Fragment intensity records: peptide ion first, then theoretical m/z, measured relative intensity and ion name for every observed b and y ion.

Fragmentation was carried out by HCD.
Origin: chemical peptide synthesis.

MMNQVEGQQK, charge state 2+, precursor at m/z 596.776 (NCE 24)
147.1128 [11] y1
263.0883 [27] b2
275.1714 [6] y2
377.1312 [9] b3
460.2514 [36] y4
465.7356 [33] y8^2
505.1898 [26] b4
531.2559 [26] y9^2
589.2940 [81] y5
604.2582 [18] b5
688.3624 [61] y6
816.4210 [30] y7
930.4639 [100] y8
1061.5044 [9] y9

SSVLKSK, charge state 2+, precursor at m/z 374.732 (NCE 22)
147.1128 [5] y1
175.0713 [48] b2
234.1448 [13] y2
238.1656 [1] y4^2
274.1397 [13] b3
287.6998 [34] y5^2
331.2158 [40] y6^2
362.2398 [23] y3
387.2238 [4] b4
475.3239 [93] y4
515.3188 [1] b5
574.3923 [100] y5
602.3508 [4] b6
661.4243 [19] y6

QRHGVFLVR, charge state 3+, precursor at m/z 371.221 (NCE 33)
175.1190 [53] y1
211.6166 [33] b3^2
240.1273 [21] b4^2
274.1874 [34] y2
285.1670 [18] b2
289.6615 [5] b5^2
363.1957 [3] b6^2
387.2714 [61] y3
414.2480 [3] y7^2
422.2259 [4] b3
479.2473 [44] b4
492.2985 [5] y8^2
534.3398 [100] y4
578.3157 [15] b5
633.4083 [10] y5
690.4297 [11] y6
725.3842 [4] b6

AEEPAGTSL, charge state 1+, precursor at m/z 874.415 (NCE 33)
201.0870 [39] b2
219.1339 [16] y2
320.1816 [3] y3
330.1296 [20] b3
377.2031 [3] y4
427.1823 [7] b4
448.2402 [4] y5
498.2195 [5] b5
545.2930 [100] y6
555.2409 [8] b6
656.2886 [8] b7
674.3356 [3] y7
743.3206 [3] b8